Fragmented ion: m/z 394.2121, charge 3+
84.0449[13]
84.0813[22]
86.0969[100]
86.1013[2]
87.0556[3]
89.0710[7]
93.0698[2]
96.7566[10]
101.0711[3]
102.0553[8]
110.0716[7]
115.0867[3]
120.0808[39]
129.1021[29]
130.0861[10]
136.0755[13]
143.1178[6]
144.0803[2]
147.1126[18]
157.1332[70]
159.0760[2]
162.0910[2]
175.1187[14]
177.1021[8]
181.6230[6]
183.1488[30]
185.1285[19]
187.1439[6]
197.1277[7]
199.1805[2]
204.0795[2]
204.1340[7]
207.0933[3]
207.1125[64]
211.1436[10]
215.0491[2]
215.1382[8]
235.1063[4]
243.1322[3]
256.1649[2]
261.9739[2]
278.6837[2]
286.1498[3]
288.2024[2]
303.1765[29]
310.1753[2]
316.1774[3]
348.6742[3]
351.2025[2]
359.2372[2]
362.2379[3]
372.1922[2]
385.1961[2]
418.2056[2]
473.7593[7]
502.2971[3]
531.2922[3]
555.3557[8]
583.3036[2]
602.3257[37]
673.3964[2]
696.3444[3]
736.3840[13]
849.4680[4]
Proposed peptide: SFPLASTDSKK, 0.95
Precursor error: +0.8 ppm
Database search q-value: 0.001
Protein: Inosine-5'-monophosphate dehydrogenase (TRIADDRAFT_50297, B3RXY8)
Residues: 231-241
Residues whose order the peaks leave open: S1-F2, A5-D8, S9-K10
Peak identities: immonium K-NH3 = 84.08, immonium L/I = 86.10, immonium F = 120.08, y1-H2O = 129.10, y1-NH3 = 130.09, y1 = 147.11, y3++ = 181.62, a2 = 207.11, b2 = 235.11, y9+++ = 316.18, y3 = 362.24, y9++ = 473.76, y7 = 736.38, y8 = 849.47

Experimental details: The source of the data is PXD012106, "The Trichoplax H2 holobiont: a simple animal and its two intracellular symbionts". The origin of the sample is Trichoplax sp. H2. Sample conditions: material: whole animals. Protease used: trypsin. The spectra come from Q Exactive, and fragmentation was by HCD.